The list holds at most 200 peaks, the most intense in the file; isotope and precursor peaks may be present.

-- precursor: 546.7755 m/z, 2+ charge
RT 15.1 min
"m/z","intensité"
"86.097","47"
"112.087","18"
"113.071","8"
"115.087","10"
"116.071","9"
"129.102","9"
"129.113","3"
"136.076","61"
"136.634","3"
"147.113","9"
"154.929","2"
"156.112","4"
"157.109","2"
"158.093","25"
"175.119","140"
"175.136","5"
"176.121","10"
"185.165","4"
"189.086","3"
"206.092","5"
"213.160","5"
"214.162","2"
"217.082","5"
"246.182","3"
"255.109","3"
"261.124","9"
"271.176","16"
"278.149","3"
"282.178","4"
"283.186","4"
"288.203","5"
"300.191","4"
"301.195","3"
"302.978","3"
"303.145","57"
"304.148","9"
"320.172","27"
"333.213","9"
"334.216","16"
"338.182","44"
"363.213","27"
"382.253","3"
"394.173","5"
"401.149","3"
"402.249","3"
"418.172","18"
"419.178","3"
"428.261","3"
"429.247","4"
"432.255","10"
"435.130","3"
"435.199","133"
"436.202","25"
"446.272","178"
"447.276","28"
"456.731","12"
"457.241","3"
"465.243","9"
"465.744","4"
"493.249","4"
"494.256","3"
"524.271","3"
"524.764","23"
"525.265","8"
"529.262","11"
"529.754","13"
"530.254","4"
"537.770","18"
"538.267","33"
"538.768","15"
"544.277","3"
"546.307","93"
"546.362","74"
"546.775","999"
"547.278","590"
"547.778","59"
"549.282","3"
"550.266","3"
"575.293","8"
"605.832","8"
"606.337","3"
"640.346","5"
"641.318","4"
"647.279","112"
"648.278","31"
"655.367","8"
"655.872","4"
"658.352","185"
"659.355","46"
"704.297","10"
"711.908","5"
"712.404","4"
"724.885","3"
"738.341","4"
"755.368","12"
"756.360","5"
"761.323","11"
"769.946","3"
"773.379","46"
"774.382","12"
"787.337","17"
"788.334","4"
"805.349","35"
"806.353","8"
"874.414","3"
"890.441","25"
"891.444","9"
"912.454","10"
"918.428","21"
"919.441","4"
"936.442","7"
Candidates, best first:
* YRDPDGTIR [99%]
Calculated monoisotopic mass: 1091.5360 Da; Intensity explained: 85%; Bond coverage: 7 of 8; Organism: Frankia alni
What each peak is: precursor 2+ = 546.775; precursor 2+ iso1 = 547.278; y6 = 658.352; y4 = 446.272; y1 = 175.119; b3 = 435.199; b5 = 647.279; Imm-Y = 136.076; precursor 2+ iso2 = 547.778; b2-NH3 = 303.145; Imm-L/I = 86.097; y6 iso1 = 659.355; y7 = 773.379; b7 = 805.349; precursor-NH3 2+ = 538.267; b5 iso1 = 648.278; y4 iso1 = 447.276; b2 = 320.172; b3 iso1 = 436.202; a8 = 890.441; y1-NH3 = 158.093; b8 = 918.428; b3-NH3 = 418.172; Imm-R-NH3 = 112.087; precursor-H2O 2+ = 537.770; b7-H2O = 787.337; y2-NH3 = 271.176; precursor-NH3 2+ iso1 = 538.768; y7 iso1 = 774.382; y7-H2O = 755.368; y8-NH3 2+ = 456.731; y1 iso1 = 176.121; b6 = 704.297; y8-NH3 = 912.454; y8 2+ = 465.243; a8 iso1 = 891.444; b2-NH3 iso1 = 304.148; b7 iso1 = 806.353; y2 = 288.203; b7-H2O 2+ = 394.173; y6-H2O = 640.346; y4-NH3 = 429.247; b7-H2O iso1 = 788.334; y8 2+ iso1 = 465.744; y5-NH3 = 544.277; y4-H2O = 428.261; b3-NH3 iso1 = 419.178; Imm-R = 129.113; y1-H2O = 157.109

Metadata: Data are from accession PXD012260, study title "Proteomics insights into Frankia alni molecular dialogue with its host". Material from Frankia alni ACN14a was analysed. The sample: strain: ACN14a. For digestion, trypsin was used. Instrument | Q Exactive.